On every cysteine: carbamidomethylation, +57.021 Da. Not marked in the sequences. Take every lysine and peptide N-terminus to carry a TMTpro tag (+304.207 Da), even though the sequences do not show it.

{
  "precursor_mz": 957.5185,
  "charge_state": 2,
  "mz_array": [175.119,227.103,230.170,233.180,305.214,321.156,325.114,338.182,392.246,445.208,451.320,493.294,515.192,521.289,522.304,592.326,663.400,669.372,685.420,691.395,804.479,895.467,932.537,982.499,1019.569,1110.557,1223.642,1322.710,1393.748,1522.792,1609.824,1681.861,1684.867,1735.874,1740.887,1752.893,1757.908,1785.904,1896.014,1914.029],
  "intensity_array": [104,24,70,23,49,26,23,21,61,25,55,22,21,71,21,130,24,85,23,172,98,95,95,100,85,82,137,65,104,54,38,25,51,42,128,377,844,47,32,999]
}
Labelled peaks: 175.12 -> y1 | 305.21 -> cleaved tag | 321.16 -> y2-NH3 | 338.18 -> y2 | 392.25 -> b1 | 445.21 -> int PEFA | 493.29 -> a2 | 521.29 -> b2 | 522.30 -> y4 | 592.33 -> b3 | 663.40 -> a4 | 669.37 -> y5 | 691.40 -> b4 | 804.48 -> b5 | 895.47 -> y7 | 932.54 -> b6 | 982.50 -> y8 | 1019.57 -> b7 | 1110.56 -> y9 | 1223.64 -> y10 | 1322.71 -> y11 | 1393.75 -> y12 | 1522.79 -> y13 | 1914.03 -> precursor
Ranking:
* SEAVLQSPEFAIYR: firm
Modified residues: only the fixed ones | Mass error: +0.3 ppm | Matched intensity: 60% | Bonds covered: 11 of 13 | From protein: Dystrophin-like (LOC103062955, A0A9F5MVI1) | Protein positions: 616-629 | Neutral mass: 1913.022 Da | Stretches of unproven order: P8-E9, A11-I12

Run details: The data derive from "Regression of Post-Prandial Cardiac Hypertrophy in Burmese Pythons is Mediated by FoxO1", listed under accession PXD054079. Organism(s): Python bivittatus. Experimental condition: material: heart ventricle tissue; mixed: pooled feeding timepoints (TMT multiplex). Proteolysis was carried out with trypsin. Data were collected on Q Exactive HF-X. Peaks come from MaxQuant's processed lists, in which most multiply charged fragments are given as 1+.